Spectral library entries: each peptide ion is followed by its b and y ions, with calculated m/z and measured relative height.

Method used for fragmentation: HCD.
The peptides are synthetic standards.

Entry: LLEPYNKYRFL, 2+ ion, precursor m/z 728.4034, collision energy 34
1342.715 4 <y10+>
1229.631 26 <y9+>
1100.589 100 <y8+>
1003.536 19 <y7+>
840.473 29 <y6+>
726.430 14 <y5+>
671.861 5 <y10++>
615.319 5 <y9++>
598.335 23 <y4+>
589.322 2 <b9++>
550.798 67 <y8++>
502.272 8 <y7++>
435.271 9 <y3+>
420.740 5 <y6++>
356.218 6 <b3+>
279.170 3 <y2+>
227.175 53 <b2+>

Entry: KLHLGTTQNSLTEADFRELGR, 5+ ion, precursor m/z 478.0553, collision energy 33
879.505 2 <b8+>
754.379 1 <y13++>
751.446 2 <b7+>
697.357 5 <y12++>
653.841 20 <y11++>
650.398 2 <b6+>
597.299 100 <y10++>
549.351 1 <b5+>
546.775 26 <y9++>
540.793 10 <b10++>
497.277 15 <b9++>
492.329 3 <b4+>
482.254 27 <y8++>
474.267 6 <y4+>
465.241 4 <y12+++>
446.735 6 <y7++>
440.256 13 <b8++>
389.222 76 <y6++>
379.245 7 <b3+>
376.227 7 <b7++>
360.865 3 <b10+++>
345.224 6 <y3+>
325.703 2 <b6++>
251.154 5 <b7+++>
242.186 2 <b2+>
232.140 3 <y2+>
175.119 13 <y1+>

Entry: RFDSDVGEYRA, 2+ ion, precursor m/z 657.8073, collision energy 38
1158.506 22 <y10+>
1069.458 13 <b9+>
1011.438 12 <y9+>
906.395 85 <b8+>
896.411 38 <y8+>
777.353 22 <b7+>
720.331 10 <b6+>
694.352 78 <y6+>
621.263 100 <b5+>
613.283 11 <b10++>
595.283 14 <y5+>
506.236 9 <b4+>
419.204 72 <b3+>
409.219 84 <y3+>

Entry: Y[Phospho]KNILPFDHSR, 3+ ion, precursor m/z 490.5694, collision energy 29
871.442 1 <y7+>
758.358 100 <y6+>
712.343 17 <b5+>
661.305 22 <y5+>
599.259 63 <b4+>
514.237 20 <y4+>
486.175 12 <b3+>
436.225 1 <y7++>
399.210 24 <y3+>
379.683 40 <y6++>
372.132 13 <b2+>
356.675 2 <b5++>
262.151 3 <y2+>
257.622 1 <y4++>
200.109 4 <y3++>
175.119 4 <y1+>

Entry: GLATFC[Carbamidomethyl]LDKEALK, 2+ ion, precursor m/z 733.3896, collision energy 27
1319.666 28 <b12+>
1295.666 16 <y11+>
1224.629 29 <y10+>
1206.582 29 <b11+>
1135.545 16 <b10+>
1123.582 56 <y9+>
976.513 62 <y8+>
878.408 14 <b8+>
816.483 27 <y7+>
763.381 4 <b7+>
704.879 9 <y12++>
703.398 22 <y6+>
660.337 2 <b12++>
650.297 5 <b6+>
648.337 100 <y11++>
612.818 83 <y10++>
603.795 9 <b11++>
588.372 29 <y5+>
568.276 7 <b10++>
562.294 30 <y9++>
490.266 7 <b5+>
488.760 8 <y8++>
460.277 9 <y4+>
343.198 25 <b4+>
331.234 20 <y3+>
260.197 22 <y2+>
242.150 31 <b3+>
171.113 32 <b2+>
147.113 38 <y1+>

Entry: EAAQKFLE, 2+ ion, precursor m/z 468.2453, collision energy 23
806.441 6 <y7+>
788.430 17 <b7+>
735.404 44 <y6+>
675.346 10 <b6+>
664.366 28 <y5+>
536.308 48 <y4+>
528.278 2 <b5+>
408.213 5 <y3+>
403.724 4 <y7++>
400.183 2 <b4+>
394.719 2 <b7++>
368.205 27 <y6++>
332.687 9 <y5++>
272.124 2 <b3+>
261.145 25 <y2+>
201.087 16 <b2+>
148.060 100 <y1+>

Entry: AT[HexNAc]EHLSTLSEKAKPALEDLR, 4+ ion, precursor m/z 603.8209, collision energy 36
1012.579 17 <y9+>
954.531 6 <y17++>
941.541 14 <y8+>
886.002 17 <y16++>
829.460 27 <y15++>
813.446 100 <y7+>
785.944 6 <y14++>
735.420 7 <y13++>
716.394 9 <y6+>
678.878 9 <y12++>
645.357 11 <y5+>
636.690 16 <y17+++>
570.840 7 <y10++>
532.273 9 <y4+>
471.274 4 <y8++>
407.227 6 <y7++>
403.230 7 <y3+>
288.203 40 <y2+>
175.119 13 <y1+>